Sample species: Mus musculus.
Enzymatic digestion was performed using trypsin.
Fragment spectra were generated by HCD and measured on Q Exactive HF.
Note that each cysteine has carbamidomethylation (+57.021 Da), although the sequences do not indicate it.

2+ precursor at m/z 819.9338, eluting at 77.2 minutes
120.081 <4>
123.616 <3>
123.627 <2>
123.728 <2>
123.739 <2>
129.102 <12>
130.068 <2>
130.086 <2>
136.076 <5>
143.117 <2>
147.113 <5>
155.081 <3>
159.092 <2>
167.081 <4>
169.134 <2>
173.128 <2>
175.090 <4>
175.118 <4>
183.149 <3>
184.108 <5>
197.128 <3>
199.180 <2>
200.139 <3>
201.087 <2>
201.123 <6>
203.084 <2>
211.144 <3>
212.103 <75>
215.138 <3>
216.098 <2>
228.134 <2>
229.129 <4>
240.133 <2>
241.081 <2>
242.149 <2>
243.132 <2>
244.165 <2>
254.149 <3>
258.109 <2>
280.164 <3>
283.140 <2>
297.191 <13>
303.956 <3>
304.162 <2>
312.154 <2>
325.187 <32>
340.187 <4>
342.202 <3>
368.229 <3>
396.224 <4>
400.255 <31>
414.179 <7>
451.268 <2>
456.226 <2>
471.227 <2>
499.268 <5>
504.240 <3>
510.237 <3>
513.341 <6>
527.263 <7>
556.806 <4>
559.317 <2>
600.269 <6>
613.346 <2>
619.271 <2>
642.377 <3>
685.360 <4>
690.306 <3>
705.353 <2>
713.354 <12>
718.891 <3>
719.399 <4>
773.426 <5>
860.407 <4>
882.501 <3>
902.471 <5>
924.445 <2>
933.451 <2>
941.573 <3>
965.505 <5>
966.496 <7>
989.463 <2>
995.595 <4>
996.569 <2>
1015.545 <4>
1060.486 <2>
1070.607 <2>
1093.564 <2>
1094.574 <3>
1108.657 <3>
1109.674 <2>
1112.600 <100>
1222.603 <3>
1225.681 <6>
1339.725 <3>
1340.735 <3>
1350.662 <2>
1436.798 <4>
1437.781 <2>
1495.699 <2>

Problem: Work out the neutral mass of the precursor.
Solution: Take the m/z, subtract 1.00728, multiply what remains by 2, and you get 1637.853 Da.

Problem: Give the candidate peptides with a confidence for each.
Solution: MAPNIPLEMELPGVK - 0.99

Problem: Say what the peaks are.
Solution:
y1-18: 129.102
y1-17: 130.086
y1: 147.113
a2: 175.090
b2: 203.084
int PGV: 254.149
int APN: 283.140
int PNI: 325.187
int PLE: 340.187
int APNI: 396.224
y4: 400.255
b4: 414.179
int PLEM: 471.227
y9-18^2: 499.268
b5-17: 510.237
y5: 513.341
b5: 527.263
y10^2: 556.806
int PLEME: 600.269
y11^2: 613.346
y6: 642.377
int PLEMEL: 713.354
y13^2: 718.891
b7-18: 719.399
y7: 773.426
y8: 902.471
y9: 1015.545
y10-18: 1094.574
y10: 1112.600
b11-17: 1222.603
y11: 1225.681
y12: 1339.725
y12 isotope: 1340.735
y13: 1436.798